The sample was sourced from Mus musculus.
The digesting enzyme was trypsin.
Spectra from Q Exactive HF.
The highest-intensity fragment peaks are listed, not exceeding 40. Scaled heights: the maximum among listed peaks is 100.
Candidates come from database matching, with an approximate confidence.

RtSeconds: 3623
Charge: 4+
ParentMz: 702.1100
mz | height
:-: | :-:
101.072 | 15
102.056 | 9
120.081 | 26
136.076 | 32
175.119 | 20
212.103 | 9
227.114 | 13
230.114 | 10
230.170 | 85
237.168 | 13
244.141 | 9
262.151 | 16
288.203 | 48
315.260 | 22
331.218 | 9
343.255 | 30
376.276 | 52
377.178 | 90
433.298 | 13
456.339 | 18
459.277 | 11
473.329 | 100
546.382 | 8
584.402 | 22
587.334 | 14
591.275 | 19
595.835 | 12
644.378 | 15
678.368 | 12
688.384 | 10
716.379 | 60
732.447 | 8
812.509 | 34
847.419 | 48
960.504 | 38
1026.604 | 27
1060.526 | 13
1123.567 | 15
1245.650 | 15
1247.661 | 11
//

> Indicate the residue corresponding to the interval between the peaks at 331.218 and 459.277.
A residue mass of 128.059, that of glutamine (Q), matches the observed gap of 128.059.

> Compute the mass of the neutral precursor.
A neutral mass of 2804.411 Da follows from (m/z − 1.00728) × 4.

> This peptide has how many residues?
The peptide has 19 residues.

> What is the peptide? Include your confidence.
[TMT6plex]-TQQEMLYQTQM[Oxidation]STFIQEPK[TMT6plex]
Posterior probability: 99%
Also possible: none found

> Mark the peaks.
473.329,y2
230.170,tag ion
716.379,b4
376.276,y1
847.419,b5
960.504,b6
136.076,imm Y
120.081,imm F
1123.567,b7
101.072,imm Q
587.334,b3
237.168,y2²⁺
459.277,b2
230.114,int(QT)
688.384,a4
102.056,imm E
212.103,int(QT-H2O)
331.218,b1

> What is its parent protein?
Titin (Ttn, A2ASS6), residues 1185 to 1203.

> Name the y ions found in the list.
y1 and y2.

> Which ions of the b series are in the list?
b1, b2, b3, b4, b5, b6 and b7.

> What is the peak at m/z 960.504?
The signal at m/z 960.504 is annotated b6: the first 6 residues (TQQEML), charge 1+.